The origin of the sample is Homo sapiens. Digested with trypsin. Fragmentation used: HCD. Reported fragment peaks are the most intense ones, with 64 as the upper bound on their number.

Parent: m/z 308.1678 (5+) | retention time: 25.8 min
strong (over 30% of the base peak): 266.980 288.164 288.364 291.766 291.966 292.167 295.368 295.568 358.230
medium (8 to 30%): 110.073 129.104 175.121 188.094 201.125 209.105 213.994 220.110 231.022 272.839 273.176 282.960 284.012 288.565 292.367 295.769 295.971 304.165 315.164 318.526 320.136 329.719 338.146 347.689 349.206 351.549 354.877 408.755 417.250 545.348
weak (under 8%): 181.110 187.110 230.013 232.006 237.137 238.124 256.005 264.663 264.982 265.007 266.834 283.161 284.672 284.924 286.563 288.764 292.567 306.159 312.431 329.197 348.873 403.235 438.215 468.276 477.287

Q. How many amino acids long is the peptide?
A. Its length is 13 residues.

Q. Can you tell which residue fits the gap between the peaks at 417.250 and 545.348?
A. The observed gap, 128.098, agrees with the residue mass of lysine (K), 128.095.

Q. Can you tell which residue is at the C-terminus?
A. Arginine [R].

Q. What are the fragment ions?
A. y1 = 175.121, y2 = 304.165, y3 = 417.250, y4 = 545.348, y4²⁺ = 273.176, y5²⁺ = 329.719, y6²⁺ = 358.230, y7²⁺ = 408.755, y7³⁺ = 272.839, y8²⁺ = 477.287, y8³⁺ = 318.526, y9³⁺ = 351.549, b2 = 209.105, b3 = 338.146, y4-NH3²⁺ = 264.663, y8-H2O²⁺ = 468.276, b3-H2O = 320.136, a2 = 181.110, precursor-CH4SO⁵⁺ = 295.368, imm H = 110.073, precursor-CH4SO⁵⁺ M+1 = 295.568, precursor-CH4SO⁵⁺ M+2 = 295.769, precursor-CH4SO⁵⁺ M+3 = 295.971

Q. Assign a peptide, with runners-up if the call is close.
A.
1) HAEM(+15.99)VHTGLKLER 99%

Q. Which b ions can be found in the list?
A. b2 and b3.